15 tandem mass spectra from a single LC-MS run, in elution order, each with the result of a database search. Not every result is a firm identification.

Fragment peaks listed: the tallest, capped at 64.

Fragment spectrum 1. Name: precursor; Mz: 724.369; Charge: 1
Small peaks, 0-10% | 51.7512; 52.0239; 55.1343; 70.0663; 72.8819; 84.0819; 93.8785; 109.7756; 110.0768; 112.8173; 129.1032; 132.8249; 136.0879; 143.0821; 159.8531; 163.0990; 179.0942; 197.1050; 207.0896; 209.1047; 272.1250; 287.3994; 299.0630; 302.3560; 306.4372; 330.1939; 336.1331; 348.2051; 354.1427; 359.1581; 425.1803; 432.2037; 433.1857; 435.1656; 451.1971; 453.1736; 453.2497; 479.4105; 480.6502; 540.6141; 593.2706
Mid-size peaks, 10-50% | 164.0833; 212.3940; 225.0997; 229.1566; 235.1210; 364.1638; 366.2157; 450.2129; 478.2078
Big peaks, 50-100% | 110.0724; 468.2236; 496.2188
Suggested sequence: (pyro)-QAGAGQPL, medium; or PSSSHLP, very low
Annotated peaks (top candidate): 468.2236 = a6 | 496.2188 = b6 | 478.2078 = b6-H2O | 229.1566 = y2 | 70.0663 = immonium P | 593.2706 = b7

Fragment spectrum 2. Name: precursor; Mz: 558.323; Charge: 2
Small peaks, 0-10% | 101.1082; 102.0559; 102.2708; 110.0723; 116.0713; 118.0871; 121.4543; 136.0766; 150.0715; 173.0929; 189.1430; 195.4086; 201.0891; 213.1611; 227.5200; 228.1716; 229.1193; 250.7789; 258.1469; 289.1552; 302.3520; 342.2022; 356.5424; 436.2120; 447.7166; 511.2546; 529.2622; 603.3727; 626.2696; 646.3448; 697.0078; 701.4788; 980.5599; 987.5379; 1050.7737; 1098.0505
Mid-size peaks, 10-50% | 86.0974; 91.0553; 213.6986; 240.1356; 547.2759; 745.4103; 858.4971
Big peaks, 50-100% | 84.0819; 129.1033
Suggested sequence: KEIVVKGDEV, high
Annotated peaks: 84.0819 = immonium K-NH3 | 86.0974 = immonium L/I | 240.1356 = b2-H2O | 858.4971 = y8 | 547.2759 = y5 | 745.4103 = y7 | 118.0871 = y1 | 646.3448 = y6 | 102.0559 = immonium E | 258.1469 = b2 | 529.2622 = y5-H2O | 101.1082 = a1 | 342.2022 = int(EIV) | 987.5379 = y9 | 229.1193 = y2-H2O

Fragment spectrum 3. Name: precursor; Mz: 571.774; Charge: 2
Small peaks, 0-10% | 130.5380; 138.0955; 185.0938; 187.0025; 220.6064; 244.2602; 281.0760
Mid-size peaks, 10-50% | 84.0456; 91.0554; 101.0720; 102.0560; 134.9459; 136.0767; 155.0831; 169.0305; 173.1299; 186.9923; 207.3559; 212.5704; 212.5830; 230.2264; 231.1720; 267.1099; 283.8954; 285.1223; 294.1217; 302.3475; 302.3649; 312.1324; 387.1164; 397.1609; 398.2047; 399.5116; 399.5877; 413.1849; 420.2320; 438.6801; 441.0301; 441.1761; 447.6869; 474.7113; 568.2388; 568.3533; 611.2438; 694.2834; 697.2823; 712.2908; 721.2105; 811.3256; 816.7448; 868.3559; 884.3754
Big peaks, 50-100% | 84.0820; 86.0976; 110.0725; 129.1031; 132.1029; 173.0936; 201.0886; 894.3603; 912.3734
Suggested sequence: AETEHENTVL, high
Annotated peaks: 132.1029 = y1 | 86.0976 = immonium L/I | 201.0886 = b2 | 894.3603 = b8-H2O | 173.0936 = a2 | 912.3734 = b8 | 110.0725 = immonium H | 811.3256 = b7 | 102.0560 = immonium E | 231.1720 = y2 | 697.2823 = b6 | 267.1099 = int(EH) | 84.0456 = immonium E-H2O | 884.3754 = a8 | 397.1609 = b7-H2O++ | 568.2388 = b5 | 447.6869 = b8-H2O++

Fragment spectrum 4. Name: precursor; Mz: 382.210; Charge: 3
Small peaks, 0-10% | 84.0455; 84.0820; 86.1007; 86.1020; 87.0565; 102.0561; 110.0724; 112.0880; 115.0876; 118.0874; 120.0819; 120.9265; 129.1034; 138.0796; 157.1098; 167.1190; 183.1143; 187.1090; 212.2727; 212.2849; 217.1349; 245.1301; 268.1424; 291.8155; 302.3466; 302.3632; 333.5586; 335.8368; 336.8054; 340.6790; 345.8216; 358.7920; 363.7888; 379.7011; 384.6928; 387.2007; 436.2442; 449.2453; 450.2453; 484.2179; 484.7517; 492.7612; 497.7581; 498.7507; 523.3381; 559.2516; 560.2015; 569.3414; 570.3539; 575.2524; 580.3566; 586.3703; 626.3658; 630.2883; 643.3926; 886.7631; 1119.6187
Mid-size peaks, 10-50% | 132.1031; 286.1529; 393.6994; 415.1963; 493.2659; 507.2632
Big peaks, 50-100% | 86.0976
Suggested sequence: REESGARINI, high
Annotated peaks: 86.0976 = immonium L/I | 507.2632 = b9++ | 132.1031 = y1 | 415.1963 = b3 | 286.1529 = b2 | 393.6994 = b7++ | 84.0455 = immonium E-H2O | 87.0565 = immonium N | 643.3926 = y6 | 112.0880 = immonium R-NH3 | 387.2007 = a3 | 384.6928 = b7-H2O++ | 102.0561 = immonium E | 626.3658 = y6-NH3 | 268.1424 = b2-H2O | 450.2453 = b8++ | 498.7507 = b9-NH3++ | 559.2516 = b5 | 484.2179 = b4-H2O | 630.2883 = b6 | 569.3414 = y5-NH3 | 586.3703 = y5

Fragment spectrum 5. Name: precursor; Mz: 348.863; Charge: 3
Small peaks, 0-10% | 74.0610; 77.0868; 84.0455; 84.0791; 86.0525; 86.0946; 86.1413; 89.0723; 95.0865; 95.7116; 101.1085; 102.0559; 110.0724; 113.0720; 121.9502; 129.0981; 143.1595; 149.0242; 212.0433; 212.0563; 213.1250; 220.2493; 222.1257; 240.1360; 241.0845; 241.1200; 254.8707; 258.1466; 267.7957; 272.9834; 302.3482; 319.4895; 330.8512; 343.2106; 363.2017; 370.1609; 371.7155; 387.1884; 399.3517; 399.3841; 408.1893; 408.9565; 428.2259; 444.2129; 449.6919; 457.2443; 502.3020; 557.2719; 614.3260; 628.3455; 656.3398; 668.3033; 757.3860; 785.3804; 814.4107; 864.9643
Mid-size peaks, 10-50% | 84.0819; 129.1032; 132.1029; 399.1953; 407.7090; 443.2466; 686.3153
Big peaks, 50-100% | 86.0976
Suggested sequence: KEEGVRDVL, high
Annotated peaks: 86.0976 = immonium L/I | 84.0819 = immonium K-NH3 | 132.1029 = y1 | 407.7090 = b7++ | 399.1953 = b7-NH3++ | 240.1360 = b2-H2O | 457.2443 = b8++ | 102.0559 = immonium E | 84.0455 = immonium E-H2O | 101.1085 = a1 | 428.2259 = int(GVRD) | 241.1200 = b2-NH3 | 444.2129 = b4 | 387.1884 = b3 | 258.1466 = b2 | 370.1609 = b3-NH3 | 814.4107 = b7 | 502.3020 = y4

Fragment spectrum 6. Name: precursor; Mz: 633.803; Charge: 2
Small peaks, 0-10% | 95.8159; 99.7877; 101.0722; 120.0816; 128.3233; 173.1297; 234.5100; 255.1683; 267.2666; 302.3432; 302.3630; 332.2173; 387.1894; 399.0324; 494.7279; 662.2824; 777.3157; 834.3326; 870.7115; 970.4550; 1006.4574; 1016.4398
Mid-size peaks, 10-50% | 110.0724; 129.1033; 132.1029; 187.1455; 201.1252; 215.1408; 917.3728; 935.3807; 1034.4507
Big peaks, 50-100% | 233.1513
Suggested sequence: KEEQM(ox)DGTVTL, high
Annotated peaks: 233.1513 = y2 | 132.1029 = y1 | 935.3807 = b8 | 917.3728 = b8-H2O | 201.1252 = int(TV) | 1034.4507 = b9 | 215.1408 = y2-H2O | 970.4550 = b9-CH4SO | 387.1894 = b3 | 777.3157 = b6 | 834.3326 = b7 | 662.2824 = b5 | 1016.4398 = b9-H2O | 173.1297 = int(TV-CO) | 1006.4574 = a9 | 101.0722 = immonium Q | 332.2173 = y3

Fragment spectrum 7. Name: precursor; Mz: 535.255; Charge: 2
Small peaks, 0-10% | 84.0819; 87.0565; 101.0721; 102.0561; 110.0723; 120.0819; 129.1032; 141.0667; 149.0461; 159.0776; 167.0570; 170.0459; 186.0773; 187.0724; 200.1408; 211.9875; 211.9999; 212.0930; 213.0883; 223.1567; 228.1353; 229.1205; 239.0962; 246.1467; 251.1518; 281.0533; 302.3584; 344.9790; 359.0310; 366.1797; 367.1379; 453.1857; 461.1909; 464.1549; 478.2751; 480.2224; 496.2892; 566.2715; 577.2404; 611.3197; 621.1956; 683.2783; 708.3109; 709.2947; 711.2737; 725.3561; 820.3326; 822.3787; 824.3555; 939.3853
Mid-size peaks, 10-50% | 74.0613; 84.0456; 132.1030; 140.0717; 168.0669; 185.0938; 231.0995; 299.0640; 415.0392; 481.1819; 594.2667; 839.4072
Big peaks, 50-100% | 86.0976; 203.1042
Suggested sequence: TENNDHINL, high
Annotated peaks: 203.1042 = a2 | 86.0976 = immonium L/I | 231.0995 = b2 | 74.0613 = a1 | 839.4072 = y7 | 481.1819 = int(NNDH) | 84.0456 = immonium E-H2O | 132.1030 = y1 | 102.0561 = immonium E | 246.1467 = y2 | 229.1205 = y2-NH3 | 87.0565 = immonium N | 110.0723 = immonium H | 822.3787 = y7-NH3 | 367.1379 = int(NDH) | 213.0883 = b2-H2O | 711.2737 = b6 | 480.2224 = int(NDHI) | 228.1353 = y2-H2O | 496.2892 = y4 | 824.3555 = b7 | 366.1797 = int(DHI) | 251.1518 = int(HI) | 611.3197 = y5 | 223.1567 = int(HI-CO) | 683.2783 = a6 | 725.3561 = y6 | 461.1909 = b8-NH3++

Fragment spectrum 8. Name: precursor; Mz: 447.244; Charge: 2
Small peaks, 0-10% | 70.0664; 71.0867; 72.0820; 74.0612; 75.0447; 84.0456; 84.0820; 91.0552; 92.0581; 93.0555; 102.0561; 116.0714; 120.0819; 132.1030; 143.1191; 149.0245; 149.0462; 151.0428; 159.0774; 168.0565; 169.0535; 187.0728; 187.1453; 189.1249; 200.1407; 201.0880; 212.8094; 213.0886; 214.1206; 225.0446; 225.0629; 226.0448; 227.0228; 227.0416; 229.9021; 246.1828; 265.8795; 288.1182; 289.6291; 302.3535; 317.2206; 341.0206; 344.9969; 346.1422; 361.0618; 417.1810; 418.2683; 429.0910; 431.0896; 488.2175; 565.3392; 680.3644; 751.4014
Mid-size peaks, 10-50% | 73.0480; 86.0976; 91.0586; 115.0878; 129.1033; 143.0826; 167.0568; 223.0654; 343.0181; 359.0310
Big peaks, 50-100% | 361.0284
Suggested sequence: AAADFTAKV, fairly high
Annotated peaks: 115.0878 = a2 | 143.0826 = b2 | 72.0820 = immonium V | 84.0820 = immonium K-NH3 | 120.0819 = immonium F | 246.1828 = y2 | 751.4014 = y7 | 317.2206 = y3 | 74.0612 = immonium T | 565.3392 = y5 | 680.3644 = y6 | 418.2683 = y4 | 214.1206 = b3

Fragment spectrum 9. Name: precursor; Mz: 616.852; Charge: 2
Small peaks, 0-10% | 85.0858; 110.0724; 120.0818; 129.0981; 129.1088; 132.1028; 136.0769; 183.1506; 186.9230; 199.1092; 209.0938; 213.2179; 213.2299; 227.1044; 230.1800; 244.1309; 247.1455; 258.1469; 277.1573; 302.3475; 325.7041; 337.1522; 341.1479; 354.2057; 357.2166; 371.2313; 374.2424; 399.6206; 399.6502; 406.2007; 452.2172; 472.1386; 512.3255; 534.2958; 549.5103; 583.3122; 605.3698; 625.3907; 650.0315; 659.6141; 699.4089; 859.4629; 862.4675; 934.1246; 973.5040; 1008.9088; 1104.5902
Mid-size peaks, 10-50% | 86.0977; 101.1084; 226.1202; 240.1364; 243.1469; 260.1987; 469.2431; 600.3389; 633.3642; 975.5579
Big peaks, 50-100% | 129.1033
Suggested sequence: KELYVPENKL, high
Annotated peaks: 600.3389 = y5 | 633.3642 = b5 | 469.2431 = int(PENK) | 240.1364 = b2-H2O | 86.0977 = immonium L/I | 243.1469 = int(NK) | 260.1987 = y2 | 101.1084 = a1 | 975.5579 = y8 | 227.1044 = int(PE) | 258.1469 = b2 | 371.2313 = b3 | 341.1479 = int(PEN) | 374.2424 = y3 | 699.4089 = y6 | 583.3122 = y5-NH3 | 277.1573 = int(LY) | 534.2958 = b4 | 132.1028 = y1 | 354.2057 = b3-NH3 | 973.5040 = b8 | 859.4629 = b7 | 605.3698 = a5 | 199.1092 = int(PE-CO) | 209.0938 = int(PE-H2O) | 862.4675 = y7 | 406.2007 = int(ELY) | 136.0769 = immonium Y | 357.2166 = y3-NH3

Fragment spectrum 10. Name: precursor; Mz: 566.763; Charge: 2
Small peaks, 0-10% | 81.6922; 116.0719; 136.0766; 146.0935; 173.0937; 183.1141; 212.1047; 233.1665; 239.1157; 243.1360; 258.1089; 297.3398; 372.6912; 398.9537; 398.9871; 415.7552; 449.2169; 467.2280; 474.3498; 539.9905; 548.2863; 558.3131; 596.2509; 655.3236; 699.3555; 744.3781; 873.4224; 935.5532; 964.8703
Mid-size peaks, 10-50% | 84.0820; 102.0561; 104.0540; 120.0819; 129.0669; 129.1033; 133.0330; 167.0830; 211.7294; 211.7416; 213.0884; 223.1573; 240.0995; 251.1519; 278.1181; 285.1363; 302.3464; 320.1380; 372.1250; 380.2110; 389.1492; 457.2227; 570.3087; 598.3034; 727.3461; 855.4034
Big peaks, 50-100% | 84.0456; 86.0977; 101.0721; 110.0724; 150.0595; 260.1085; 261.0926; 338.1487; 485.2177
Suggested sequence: AEHFLEQQM, high
Annotated peaks: 84.0456 = immonium E-H2O | 101.0721 = immonium Q | 150.0595 = y1 | 485.2177 = b4 | 338.1487 = b3 | 86.0977 = immonium L/I | 110.0724 = immonium H | 260.1085 = y2-H2O | 261.0926 = y2-NH3 | 598.3034 = b5 | 727.3461 = b6 | 240.0995 = int(EQ-H2O) | 104.0540 = immonium M | 457.2227 = a4 | 120.0819 = immonium F | 102.0561 = immonium E | 278.1181 = y2 | 389.1492 = y3-NH3 | 855.4034 = b7 | 285.1363 = int(HF) | 320.1380 = b3-H2O | 570.3087 = a5 | 258.1089 = int(EQ) | 243.1360 = int(LE) | 173.0937 = a2 | 699.3555 = a6

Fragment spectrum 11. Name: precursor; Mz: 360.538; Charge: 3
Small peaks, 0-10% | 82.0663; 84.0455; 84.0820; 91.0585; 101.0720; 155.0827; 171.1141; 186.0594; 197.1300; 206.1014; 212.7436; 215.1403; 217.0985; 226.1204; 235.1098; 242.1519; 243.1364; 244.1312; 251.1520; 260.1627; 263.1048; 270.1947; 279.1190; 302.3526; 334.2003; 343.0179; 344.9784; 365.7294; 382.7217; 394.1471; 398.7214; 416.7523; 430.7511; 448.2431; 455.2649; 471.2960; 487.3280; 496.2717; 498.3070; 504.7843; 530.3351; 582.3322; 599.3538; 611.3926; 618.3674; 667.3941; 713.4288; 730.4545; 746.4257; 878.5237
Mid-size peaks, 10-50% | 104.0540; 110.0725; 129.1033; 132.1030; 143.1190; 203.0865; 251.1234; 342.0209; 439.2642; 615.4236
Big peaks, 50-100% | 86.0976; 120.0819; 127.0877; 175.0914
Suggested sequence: AMFDKKVQL, high
Annotated peaks: 86.0976 = immonium L/I | 120.0819 = immonium F | 175.0914 = a2 | 104.0540 = immonium M | 251.1234 = int(MF-CO) | 132.1030 = y1 | 439.2642 = y7++ | 203.0865 = b2 | 615.4236 = y5 | 243.1364 = y2-NH3 | 84.0820 = immonium K-NH3 | 504.7843 = y8++ | 730.4545 = y6 | 235.1098 = int(FD-CO) | 242.1519 = y2-H2O | 263.1048 = int(FD) | 487.3280 = y4 | 471.2960 = int(DKKV) | 279.1190 = int(MF) | 713.4288 = y6-NH3 | 496.2717 = y8-NH3++ | 365.7294 = y6++ | 260.1627 = y2 | 430.7511 = y7-NH3++ | 244.1312 = int(DK) | 84.0455 = immonium Q-NH3 | 394.1471 = int(MFD) | 101.0720 = immonium Q

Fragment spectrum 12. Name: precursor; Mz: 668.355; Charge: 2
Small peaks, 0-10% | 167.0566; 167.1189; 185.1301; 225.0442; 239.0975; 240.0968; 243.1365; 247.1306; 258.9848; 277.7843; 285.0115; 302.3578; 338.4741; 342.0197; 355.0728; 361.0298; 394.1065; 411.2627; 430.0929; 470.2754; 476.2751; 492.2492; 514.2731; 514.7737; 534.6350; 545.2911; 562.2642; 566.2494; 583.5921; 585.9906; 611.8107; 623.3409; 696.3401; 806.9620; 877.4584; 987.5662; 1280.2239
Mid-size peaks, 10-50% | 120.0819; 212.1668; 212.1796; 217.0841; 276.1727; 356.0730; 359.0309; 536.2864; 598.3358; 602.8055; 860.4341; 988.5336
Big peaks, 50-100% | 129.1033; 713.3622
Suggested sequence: REIAQDFKTDL, high
Annotated peaks: 713.3622 = b6 | 860.4341 = b7 | 988.5336 = b8 | 602.8055 = b10++ | 120.0819 = immonium F | 598.3358 = b5 | 536.2864 = b9-H2O++ | 470.2754 = b4 | 545.2911 = b9++ | 476.2751 = y4 | 492.2492 = int(DFKT) | 623.3409 = y5 | 247.1306 = y2 | 696.3401 = b6-NH3

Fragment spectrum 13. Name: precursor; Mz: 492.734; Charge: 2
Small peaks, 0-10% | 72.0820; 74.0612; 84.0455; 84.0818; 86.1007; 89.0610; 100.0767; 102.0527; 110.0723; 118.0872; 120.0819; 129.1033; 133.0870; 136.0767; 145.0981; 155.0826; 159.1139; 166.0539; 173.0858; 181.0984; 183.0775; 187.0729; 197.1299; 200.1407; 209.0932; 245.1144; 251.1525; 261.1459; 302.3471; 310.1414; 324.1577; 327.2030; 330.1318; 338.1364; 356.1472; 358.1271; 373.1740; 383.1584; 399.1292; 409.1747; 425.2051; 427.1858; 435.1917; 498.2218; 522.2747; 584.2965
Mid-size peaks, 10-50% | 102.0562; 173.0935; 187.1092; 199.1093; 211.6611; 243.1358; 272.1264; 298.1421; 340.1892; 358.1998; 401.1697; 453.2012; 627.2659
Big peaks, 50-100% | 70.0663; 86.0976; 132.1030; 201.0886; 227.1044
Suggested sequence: AEAEPEPEL, high
Annotated peaks: 227.1044 = int(EP) | 70.0663 = immonium P | 86.0976 = immonium L/I | 201.0886 = b2 | 132.1030 = y1 | 358.1998 = y3 | 173.0935 = a2 | 199.1093 = int(EP-CO) | 102.0562 = immonium E | 272.1264 = b3 | 243.1358 = y2-H2O | 401.1697 = b4 | 453.2012 = int(EPEP) | 627.2659 = b6 | 340.1892 = y3-H2O | 298.1421 = int(AEP) | 427.1858 = int(EAEP) | 84.0455 = immonium E-H2O | 324.1577 = int(PEP) | 338.1364 = int(EPE-H2O) | 498.2218 = b5 | 373.1740 = a4 | 209.0932 = int(EP-H2O) | 261.1459 = y2 | 356.1472 = int(EPE) | 584.2965 = y5 | 183.0775 = b2-H2O | 383.1584 = b4-H2O | 330.1318 = int(EAE)

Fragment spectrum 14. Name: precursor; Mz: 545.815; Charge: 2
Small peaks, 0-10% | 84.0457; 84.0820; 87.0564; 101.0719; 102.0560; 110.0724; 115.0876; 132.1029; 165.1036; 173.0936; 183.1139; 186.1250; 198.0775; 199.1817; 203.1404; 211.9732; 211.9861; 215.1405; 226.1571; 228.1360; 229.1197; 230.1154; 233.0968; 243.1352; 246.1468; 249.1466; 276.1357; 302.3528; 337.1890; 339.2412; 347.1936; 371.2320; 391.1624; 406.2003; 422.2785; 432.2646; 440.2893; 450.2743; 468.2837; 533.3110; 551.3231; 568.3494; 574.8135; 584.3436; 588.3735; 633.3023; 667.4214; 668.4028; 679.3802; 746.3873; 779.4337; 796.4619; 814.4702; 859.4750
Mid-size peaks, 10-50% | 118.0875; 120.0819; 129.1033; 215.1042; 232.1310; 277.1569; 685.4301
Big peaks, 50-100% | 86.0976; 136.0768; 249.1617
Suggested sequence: YLEPKLTQV, high
Annotated peaks: 136.0768 = immonium Y | 249.1617 = a2 | 86.0976 = immonium L/I | 277.1569 = b2 | 685.4301 = y6 | 118.0875 = y1 | 84.0820 = immonium K-NH3 | 226.1571 = int(PK) | 228.1360 = y2-H2O | 84.0457 = immonium E-H2O | 568.3494 = int(PKLTQ) | 243.1352 = int(LE) | 814.4702 = y7 | 229.1197 = y2-NH3 | 339.2412 = int(PKL) | 215.1405 = int(LT) | 101.0719 = immonium Q | 796.4619 = y7-H2O | 468.2837 = int(LEPK) | 668.4028 = y6-NH3 | 440.2893 = int(PKLT) | 230.1154 = int(TQ) | 102.0560 = immonium E | 588.3735 = y5 | 406.2003 = b3 | 246.1468 = y2 | 667.4214 = y6-H2O | 347.1936 = y3

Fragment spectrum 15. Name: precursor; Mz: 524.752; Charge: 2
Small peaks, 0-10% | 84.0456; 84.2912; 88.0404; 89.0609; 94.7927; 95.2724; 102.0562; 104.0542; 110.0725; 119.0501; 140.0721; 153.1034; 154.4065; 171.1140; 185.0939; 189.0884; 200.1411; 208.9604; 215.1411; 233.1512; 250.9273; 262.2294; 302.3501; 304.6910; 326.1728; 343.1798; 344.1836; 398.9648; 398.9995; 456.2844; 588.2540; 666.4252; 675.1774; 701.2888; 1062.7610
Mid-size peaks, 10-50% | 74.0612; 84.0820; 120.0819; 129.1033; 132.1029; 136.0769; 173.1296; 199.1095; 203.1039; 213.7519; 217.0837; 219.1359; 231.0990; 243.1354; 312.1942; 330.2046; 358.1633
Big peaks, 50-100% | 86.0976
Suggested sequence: TEIEDMPTL, high
Annotated peaks: 86.0976 = immonium L/I | 132.1029 = y1 | 231.0990 = b2 | 203.1039 = a2 | 312.1942 = y3-H2O | 358.1633 = int(IED) | 199.1095 = int(PT) | 74.0612 = a1 | 330.2046 = y3 | 243.1354 = int(EI) | 102.0562 = immonium E | 233.1512 = y2 | 104.0542 = immonium M | 84.0456 = immonium E-H2O | 215.1411 = y2-H2O | 171.1140 = int(PT-CO) | 344.1836 = b3 | 326.1728 = b3-H2O | 588.2540 = b5 | 701.2888 = b6-H2O | 88.0404 = immonium D

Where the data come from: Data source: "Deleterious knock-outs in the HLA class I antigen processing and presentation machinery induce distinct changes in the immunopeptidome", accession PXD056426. Species sampled: Homo sapiens. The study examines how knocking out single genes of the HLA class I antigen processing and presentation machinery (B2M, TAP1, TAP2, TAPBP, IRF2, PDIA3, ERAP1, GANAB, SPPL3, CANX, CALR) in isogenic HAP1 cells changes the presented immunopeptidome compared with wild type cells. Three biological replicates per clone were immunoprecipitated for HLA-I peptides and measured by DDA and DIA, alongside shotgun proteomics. Sample details: strain: HAP1; material: cultured cells; extract: HLA class I immunopeptides (W6/32 immunoprecipitation). No digest: the peptides were measured without adding a protease. Recorded with HCD fragmentation (instrument: Q Exactive HF).